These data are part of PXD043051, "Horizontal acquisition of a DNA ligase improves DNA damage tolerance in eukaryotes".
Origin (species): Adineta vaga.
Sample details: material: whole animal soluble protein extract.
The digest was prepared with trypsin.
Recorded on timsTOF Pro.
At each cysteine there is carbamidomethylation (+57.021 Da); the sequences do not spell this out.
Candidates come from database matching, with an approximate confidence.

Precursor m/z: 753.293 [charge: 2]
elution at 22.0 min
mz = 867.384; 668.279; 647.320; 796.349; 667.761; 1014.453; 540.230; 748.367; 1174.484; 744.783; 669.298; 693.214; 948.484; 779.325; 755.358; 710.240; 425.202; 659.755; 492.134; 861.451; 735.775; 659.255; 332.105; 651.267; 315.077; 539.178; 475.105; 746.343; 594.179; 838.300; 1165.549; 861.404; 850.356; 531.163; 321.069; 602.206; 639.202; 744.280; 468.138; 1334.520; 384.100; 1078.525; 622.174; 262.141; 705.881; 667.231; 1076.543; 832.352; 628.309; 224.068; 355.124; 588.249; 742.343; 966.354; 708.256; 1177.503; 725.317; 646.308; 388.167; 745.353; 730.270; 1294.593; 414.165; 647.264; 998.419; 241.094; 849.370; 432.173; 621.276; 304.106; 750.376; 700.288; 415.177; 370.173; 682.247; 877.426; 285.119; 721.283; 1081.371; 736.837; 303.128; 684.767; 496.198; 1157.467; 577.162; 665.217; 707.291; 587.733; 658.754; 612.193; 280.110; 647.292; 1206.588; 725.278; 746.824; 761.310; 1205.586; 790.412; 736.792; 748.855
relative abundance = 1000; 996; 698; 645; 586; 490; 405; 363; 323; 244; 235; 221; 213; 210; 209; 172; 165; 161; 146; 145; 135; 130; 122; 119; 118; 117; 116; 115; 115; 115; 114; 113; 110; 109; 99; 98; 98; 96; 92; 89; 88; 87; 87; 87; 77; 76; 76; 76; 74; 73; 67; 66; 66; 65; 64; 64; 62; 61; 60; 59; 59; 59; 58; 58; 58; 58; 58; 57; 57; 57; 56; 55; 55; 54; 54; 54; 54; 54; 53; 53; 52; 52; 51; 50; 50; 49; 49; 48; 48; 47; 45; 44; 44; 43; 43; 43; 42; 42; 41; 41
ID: GNCCFAQQDYDK (99%)
Formula: C61H88N18O23S2; Calculated monoisotopic mass: 1504.5711 Da; Backbone bonds with an ion: 9 of 11; Observed mass: 1504.571 Da
Identified fragments:
262.14 → y2
304.11 → a3
315.08 → b3-NH3
321.07 → internal CC
332.11 → b3
425.20 → y3
468.14 → internal CCF
475.11 → b4-NH3
492.13 → b4
539.18 → internal CCFA
540.23 → y4
622.17 → b5-NH3
639.20 → b5
651.27 → y5-NH3
658.75 → y10-H2O^2
659.26 → y10-NH3^2
659.76 → y10-NH3^2 M+1
667.76 → y10^2
682.25 → a6
693.21 → b6-NH3
710.24 → b6
744.28 → parent-H2O^2
744.78 → parent-NH3^2
779.33 → y6-NH3
796.35 → y6
838.30 → b7
849.37 → y7-H2O
850.36 → y7-NH3
867.38 → y7
966.35 → b8
1014.45 → y8
1081.37 → b9
1157.47 → y9-NH3
1174.48 → y9
1334.52 → y10